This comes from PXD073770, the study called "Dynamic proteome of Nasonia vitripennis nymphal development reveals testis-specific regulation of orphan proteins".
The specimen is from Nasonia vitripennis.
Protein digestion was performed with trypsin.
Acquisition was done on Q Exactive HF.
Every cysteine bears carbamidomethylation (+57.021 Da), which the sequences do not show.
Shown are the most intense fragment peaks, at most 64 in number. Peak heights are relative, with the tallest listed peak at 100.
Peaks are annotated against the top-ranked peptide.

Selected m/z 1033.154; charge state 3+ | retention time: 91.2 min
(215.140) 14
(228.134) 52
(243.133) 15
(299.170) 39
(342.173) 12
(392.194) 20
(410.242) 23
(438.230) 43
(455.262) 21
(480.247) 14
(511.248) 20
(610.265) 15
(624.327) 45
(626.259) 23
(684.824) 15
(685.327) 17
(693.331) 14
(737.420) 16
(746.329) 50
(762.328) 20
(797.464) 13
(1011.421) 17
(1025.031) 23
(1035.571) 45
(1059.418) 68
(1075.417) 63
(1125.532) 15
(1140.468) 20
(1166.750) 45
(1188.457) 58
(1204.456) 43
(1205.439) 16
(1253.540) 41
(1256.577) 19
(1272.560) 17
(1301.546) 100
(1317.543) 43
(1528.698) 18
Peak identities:
m/z 392.194: y3
m/z 626.259: y5
m/z 1075.417: y9
m/z 1204.456: y10
m/z 1317.543: y11
m/z 228.134: b2
m/z 342.173: b3
m/z 455.262: b4
m/z 746.329: b6
m/z 1256.577: b11
m/z 1253.540: y11-CH4SO
m/z 438.230: b4-NH3
m/z 1011.421: b9-H2O
m/z 299.170: int LAN
m/z 511.248: int PEGLN
Possible sequences:
1. QVNIMCPEGLNILANIIEGNYDSM[Oxidation]NMK: 60%
2. QVNIM[Oxidation]CPEGLNILANIIEGNYDSMNMK: 25%
Protein: Uncharacterized protein (A0A7M7TCF4)
Position in protein: 370-396
Measured neutral mass: 3096.440 Da